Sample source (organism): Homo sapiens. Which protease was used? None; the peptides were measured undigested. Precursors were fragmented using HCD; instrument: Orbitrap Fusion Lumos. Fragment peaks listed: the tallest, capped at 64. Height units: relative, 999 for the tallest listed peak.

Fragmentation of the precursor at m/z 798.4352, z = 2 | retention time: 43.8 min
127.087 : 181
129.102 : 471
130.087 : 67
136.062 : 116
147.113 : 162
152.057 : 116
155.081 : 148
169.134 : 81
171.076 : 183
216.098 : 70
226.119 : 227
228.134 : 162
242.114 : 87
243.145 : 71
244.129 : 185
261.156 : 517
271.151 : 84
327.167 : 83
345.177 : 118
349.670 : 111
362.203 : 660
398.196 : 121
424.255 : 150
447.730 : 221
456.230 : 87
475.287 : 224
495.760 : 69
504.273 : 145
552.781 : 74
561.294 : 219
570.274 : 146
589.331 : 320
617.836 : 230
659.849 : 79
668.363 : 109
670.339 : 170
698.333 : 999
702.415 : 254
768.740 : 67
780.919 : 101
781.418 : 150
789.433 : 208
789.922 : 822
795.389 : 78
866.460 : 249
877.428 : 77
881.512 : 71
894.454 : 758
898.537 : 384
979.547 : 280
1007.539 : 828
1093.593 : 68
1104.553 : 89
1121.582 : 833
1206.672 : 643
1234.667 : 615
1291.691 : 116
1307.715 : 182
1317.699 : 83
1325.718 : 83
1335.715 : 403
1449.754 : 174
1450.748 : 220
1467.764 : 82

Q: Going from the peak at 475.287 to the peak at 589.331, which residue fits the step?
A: With a residue mass of 114.043, asparagine (N) matches the gap of 114.044.

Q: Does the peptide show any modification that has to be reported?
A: No, none to report.

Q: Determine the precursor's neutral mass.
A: Taking the proton mass 1.00728 off the m/z and then multiplying by 2 gives 1594.856 Da.

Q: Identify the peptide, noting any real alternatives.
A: NRGQNQPVLNITNK
Probability correct: 99%

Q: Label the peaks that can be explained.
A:
m/z 129.102: y1-H2O
m/z 130.087: y1-NH3
m/z 147.113: y1
m/z 216.098: internal TN
m/z 226.119: internal QP
m/z 228.134: internal LN
m/z 243.145: y2-H2O
m/z 244.129: y2-NH3
m/z 261.156: y2
m/z 271.151: b2
m/z 345.177: y3-NH3
m/z 362.203: y3
m/z 398.196: b7(2+)
m/z 424.255: internal PVLN
m/z 447.730: b8(2+)
m/z 456.230: b4
m/z 475.287: y4
m/z 495.760: b9-NH3(2+)
m/z 504.273: b9(2+)
m/z 552.781: b10-NH3(2+)
m/z 561.294: b10(2+)
m/z 570.274: b5
m/z 589.331: y5
m/z 617.836: b11(2+)
m/z 659.849: b12-NH3(2+)
m/z 668.363: b12(2+)
m/z 670.339: a6
m/z 698.333: b6
m/z 702.415: y6
m/z 789.433: precursor-H2O(2+)
m/z 789.922: precursor-NH3(2+)
m/z 795.389: b7
m/z 866.460: a8
m/z 877.428: b8-NH3
m/z 881.512: y8-NH3
m/z 894.454: b8
m/z 898.537: y8
m/z 979.547: a9
m/z 1007.539: b9
m/z 1093.593: a10
m/z 1104.553: b10-NH3
m/z 1121.582: b10
m/z 1206.672: a11
m/z 1234.667: b11
m/z 1307.715: y12-H2O
m/z 1317.699: b12-H2O
m/z 1325.718: y12
m/z 1335.715: b12
m/z 1449.754: b13
m/z 1450.748: b13 13C

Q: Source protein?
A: Carbamoyl-phosphate synthase [ammonia], mitochondrial (CPS1, P31327), residues 315 to 328.